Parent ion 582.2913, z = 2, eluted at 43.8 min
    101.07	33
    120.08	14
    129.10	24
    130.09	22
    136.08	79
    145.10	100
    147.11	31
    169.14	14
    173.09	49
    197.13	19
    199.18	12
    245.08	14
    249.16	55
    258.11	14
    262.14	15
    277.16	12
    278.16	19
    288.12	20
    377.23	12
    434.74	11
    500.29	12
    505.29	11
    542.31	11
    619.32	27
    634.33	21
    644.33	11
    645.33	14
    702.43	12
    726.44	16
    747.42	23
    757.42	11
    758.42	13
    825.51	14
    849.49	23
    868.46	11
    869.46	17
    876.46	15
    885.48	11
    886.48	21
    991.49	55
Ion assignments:
Imm-Q	101.07
y1-H2O	129.10
y1-NH3	130.09
a2	145.10
y1	147.11
b2	173.09
int. DE	245.08
int. EQ	258.11
y2	278.16
b3	288.12
y3	377.23
y4	505.29
y5	634.33
y6	747.42
y7	876.46
y8	991.49
Possible sequences: {"TADELEQVMK": 0.99}
Modified residues: none; Monoisotopic mass: 1162.5540 Da; Precursor error: +12.1 ppm; Matched intensity: 50%; Observed mass: 1162.568 Da; Residues the ladder does not order: T1-A2

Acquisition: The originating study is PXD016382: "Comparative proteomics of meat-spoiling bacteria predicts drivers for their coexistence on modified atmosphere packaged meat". The sample: material: bacterial cells; medium: meat simulation medium; time: exponential growth phase. Peptides were generated by digestion with trypsin. Acquisition details: instrument Q Exactive HF-X, fragmentation HCD.